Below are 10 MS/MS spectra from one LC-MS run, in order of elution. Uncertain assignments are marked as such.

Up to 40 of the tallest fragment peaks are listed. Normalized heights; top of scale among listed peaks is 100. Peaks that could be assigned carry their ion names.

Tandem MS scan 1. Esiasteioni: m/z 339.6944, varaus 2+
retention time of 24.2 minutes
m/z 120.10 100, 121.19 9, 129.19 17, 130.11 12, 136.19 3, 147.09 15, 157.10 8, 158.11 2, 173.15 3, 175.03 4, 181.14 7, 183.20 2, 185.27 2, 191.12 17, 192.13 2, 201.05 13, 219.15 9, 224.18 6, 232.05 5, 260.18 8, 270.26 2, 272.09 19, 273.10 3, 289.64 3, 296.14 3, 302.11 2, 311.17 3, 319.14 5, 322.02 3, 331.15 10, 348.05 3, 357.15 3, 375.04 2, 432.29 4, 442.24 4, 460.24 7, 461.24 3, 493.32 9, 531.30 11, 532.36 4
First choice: unassigned

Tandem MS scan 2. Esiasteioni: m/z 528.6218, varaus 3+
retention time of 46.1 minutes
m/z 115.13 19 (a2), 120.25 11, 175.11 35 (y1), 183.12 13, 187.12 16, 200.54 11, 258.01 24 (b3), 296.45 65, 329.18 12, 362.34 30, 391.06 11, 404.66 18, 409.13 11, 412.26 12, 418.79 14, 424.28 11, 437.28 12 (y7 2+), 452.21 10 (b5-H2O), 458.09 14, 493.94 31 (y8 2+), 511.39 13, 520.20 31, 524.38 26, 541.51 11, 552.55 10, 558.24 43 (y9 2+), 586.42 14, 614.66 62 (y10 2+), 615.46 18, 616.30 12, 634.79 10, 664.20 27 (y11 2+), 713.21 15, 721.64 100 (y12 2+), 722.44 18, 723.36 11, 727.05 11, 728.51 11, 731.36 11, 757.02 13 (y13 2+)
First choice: AADVLQLQGERIDR (almost certain, 99%)
Mods: none | Backbone bonds with an ion: 8 of 13 | From protein: Magnesium transport protein CorA (BK022_09005, A0A1S1P6U6)

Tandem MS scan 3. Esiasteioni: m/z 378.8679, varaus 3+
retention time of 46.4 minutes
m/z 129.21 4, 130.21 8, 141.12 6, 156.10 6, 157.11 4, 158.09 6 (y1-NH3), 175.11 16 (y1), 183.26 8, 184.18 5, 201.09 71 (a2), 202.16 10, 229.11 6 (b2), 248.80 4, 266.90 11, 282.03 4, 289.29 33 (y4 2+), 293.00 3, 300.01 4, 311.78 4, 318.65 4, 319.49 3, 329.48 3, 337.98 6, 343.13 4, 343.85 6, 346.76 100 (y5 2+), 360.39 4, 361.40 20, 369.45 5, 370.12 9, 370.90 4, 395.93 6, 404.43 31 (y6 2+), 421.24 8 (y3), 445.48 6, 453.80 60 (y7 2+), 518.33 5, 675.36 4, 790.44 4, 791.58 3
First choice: DLVDDRFVR (highly likely, 95%)
Mods: none | Backbone bonds with an ion: 6 of 8

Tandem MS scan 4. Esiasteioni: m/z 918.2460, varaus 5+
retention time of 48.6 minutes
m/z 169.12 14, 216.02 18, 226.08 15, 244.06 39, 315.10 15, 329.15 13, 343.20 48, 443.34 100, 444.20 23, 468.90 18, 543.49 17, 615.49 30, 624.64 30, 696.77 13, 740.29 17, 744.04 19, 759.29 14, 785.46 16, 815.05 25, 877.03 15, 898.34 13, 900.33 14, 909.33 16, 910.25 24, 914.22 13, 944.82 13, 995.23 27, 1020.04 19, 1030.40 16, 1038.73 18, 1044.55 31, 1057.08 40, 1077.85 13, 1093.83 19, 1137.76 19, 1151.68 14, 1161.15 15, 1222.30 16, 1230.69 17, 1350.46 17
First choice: no reliable match

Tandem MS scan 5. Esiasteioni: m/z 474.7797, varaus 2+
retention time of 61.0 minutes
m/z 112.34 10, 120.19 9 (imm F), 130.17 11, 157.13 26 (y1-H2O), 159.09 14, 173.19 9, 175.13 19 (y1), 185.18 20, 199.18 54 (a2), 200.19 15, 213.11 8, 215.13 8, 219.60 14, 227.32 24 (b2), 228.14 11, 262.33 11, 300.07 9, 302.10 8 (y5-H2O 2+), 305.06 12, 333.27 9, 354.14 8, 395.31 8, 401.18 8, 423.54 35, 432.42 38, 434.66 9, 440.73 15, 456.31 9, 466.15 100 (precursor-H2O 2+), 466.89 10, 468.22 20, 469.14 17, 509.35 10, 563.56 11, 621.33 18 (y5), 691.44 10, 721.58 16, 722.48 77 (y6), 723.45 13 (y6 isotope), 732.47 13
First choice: LLTGELFR (about even, 45%)

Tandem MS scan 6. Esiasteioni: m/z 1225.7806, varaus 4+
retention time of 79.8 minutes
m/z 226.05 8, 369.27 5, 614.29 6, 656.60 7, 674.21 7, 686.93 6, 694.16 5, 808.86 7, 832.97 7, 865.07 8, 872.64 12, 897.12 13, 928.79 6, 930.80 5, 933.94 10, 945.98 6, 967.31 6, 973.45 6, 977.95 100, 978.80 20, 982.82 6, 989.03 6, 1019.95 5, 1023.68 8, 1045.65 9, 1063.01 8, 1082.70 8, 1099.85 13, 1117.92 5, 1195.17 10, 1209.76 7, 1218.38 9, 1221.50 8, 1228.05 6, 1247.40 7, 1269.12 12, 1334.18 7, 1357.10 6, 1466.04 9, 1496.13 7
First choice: unassigned

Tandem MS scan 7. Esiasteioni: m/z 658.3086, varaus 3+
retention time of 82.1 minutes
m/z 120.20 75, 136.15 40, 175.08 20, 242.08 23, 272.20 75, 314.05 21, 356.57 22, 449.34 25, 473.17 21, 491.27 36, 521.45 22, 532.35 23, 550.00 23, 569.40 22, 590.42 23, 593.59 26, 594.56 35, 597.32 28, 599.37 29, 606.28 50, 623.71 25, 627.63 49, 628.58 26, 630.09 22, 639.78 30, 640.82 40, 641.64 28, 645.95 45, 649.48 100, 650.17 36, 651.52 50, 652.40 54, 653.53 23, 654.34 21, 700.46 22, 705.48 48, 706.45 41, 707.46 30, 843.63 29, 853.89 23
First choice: unassigned

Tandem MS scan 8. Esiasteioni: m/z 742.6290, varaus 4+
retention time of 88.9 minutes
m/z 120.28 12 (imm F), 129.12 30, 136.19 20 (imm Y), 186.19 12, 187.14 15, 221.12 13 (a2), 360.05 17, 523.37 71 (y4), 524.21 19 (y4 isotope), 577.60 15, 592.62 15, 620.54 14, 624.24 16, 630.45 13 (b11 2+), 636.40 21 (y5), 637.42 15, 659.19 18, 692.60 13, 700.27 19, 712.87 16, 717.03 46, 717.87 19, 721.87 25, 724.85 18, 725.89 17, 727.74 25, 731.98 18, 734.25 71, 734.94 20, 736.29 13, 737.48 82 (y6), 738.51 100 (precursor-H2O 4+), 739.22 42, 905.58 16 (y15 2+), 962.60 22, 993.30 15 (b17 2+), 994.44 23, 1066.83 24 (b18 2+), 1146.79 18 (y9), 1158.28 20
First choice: TFKPEQQDALTETFGKYFVTLYANR (highly likely, 90%)
Mods: none | Backbone bonds with an ion: 8 of 24

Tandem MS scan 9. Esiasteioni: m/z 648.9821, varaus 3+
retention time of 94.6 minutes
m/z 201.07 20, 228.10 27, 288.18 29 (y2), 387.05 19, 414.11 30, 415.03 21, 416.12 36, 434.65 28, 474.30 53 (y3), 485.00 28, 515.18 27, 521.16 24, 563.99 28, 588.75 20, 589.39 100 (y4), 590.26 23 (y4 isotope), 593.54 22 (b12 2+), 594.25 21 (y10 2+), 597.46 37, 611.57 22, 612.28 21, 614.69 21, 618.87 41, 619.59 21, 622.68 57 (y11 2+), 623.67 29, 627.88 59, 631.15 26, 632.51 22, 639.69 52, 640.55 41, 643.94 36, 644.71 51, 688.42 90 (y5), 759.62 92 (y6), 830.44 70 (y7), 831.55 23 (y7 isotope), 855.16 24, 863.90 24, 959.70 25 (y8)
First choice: GALNETNGDLEAAVDWLR via the M+1 peak (highly likely, 90%)
Mods: none | Backbone bonds with an ion: 9 of 17

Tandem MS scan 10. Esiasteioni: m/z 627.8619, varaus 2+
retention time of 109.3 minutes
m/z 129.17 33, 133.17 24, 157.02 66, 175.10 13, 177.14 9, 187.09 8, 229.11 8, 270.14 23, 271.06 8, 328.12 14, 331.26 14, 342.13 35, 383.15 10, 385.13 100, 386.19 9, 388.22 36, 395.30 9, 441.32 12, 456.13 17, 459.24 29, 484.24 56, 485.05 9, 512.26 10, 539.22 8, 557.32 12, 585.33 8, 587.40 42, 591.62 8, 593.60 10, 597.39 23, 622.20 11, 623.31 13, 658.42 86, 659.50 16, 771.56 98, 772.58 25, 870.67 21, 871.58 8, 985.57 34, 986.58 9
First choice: unidentified

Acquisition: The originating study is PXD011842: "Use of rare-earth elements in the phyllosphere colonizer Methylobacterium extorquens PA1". organism=Methylorubrum extorquens PA1. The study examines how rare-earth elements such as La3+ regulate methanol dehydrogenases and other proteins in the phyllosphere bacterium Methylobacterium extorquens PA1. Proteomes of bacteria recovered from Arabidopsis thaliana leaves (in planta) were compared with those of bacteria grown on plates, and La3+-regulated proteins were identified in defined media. The sample: strain: PA1; material: bacterial cells; setting: in planta (Arabidopsis thaliana phyllosphere). Proteins were proteolysed with trypsin. The measurements used Orbitrap Fusion as the mass spectrometer and HCD for fragmentation. Fragments were measured at unit resolution, so match them within 0.5 m/z.